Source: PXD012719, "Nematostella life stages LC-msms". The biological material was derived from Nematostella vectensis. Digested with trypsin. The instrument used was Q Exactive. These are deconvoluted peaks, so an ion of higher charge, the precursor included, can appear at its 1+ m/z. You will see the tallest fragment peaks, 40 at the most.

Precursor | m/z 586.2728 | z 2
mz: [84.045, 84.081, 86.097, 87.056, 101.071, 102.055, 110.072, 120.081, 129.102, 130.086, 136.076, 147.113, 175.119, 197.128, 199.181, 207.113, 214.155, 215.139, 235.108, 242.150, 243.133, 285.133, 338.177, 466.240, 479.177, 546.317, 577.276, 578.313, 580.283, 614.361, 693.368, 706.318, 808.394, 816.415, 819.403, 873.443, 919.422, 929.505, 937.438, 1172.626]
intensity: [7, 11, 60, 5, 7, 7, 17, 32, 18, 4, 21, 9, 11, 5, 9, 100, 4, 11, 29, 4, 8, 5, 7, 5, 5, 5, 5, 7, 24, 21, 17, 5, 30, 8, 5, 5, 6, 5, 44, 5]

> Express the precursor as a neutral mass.
The calculation (m/z − 1.00728) × 2 returns 1170.531 Da.

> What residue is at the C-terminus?
Arginine [R].

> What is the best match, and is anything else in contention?
SFEDINQYR
Match confidence: confident, 99%

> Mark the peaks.
84.05: immonium E-H2O; 86.10: immonium L/I; 87.06: immonium N; 101.07: immonium Q; 102.06: immonium E; 120.08: immonium F; 136.08: immonium Y; 175.12: y1; 207.11: a2; 235.11: b2; 466.24: y3; 479.18: b4; 580.28: y4; 693.37: y5; 808.39: y6; 919.42: y7-H2O; 937.44: y7

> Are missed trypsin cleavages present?
Count: 0.

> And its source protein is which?
small monomeric GTPase (NEMVEDRAFT_v1g247341, A7STP5), residues 89 to 97.

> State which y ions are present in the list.
y1, y3, y4, y5, y6 and y7.